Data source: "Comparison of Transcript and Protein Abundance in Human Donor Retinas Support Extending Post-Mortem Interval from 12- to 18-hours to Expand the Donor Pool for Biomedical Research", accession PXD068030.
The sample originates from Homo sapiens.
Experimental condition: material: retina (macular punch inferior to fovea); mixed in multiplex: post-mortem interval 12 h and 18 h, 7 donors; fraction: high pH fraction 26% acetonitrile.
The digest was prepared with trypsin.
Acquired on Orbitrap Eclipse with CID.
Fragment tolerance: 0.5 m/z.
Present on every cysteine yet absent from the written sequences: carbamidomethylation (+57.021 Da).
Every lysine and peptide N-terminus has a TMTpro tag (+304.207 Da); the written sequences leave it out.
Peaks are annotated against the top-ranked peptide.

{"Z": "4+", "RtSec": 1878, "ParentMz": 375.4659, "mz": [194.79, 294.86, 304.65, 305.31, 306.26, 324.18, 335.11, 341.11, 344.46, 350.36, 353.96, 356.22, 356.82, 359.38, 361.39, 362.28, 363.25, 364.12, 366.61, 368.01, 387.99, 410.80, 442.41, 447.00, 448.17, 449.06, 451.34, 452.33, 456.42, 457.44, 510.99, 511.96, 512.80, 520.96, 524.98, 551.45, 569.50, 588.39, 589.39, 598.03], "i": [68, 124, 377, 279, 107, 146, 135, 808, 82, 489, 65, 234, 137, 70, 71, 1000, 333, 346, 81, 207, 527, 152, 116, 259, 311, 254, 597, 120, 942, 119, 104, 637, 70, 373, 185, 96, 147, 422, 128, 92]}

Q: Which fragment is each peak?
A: y(1) (451.34) | y(3) 2+ (387.99) | y(4) 3+ (304.65) | y(5) 2+ (520.96) | y(6) 2+ (569.50) | b(1) (362.28) | b(6) 2+ (524.98) | b(6) 3+ (350.36) | y(2) 2+ or b(3) 2+ (294.86) | y(4) 2+ or b(5) 2+ (456.42) | y(2) or b(3) (588.39) | y(1) isotope (452.33)

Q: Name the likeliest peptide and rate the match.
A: GPEHWHK
Confidence in the match: 0.99
Other possibilities: nothing close

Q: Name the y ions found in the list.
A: y1, y3, y4, y5 and y6.

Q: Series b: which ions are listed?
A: b1 and b6.

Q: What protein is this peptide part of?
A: Carbonic anhydrase 2 (CA2, P00918), residues 12 to 18; the same sequence is also encoded elsewhere (other genes: 1).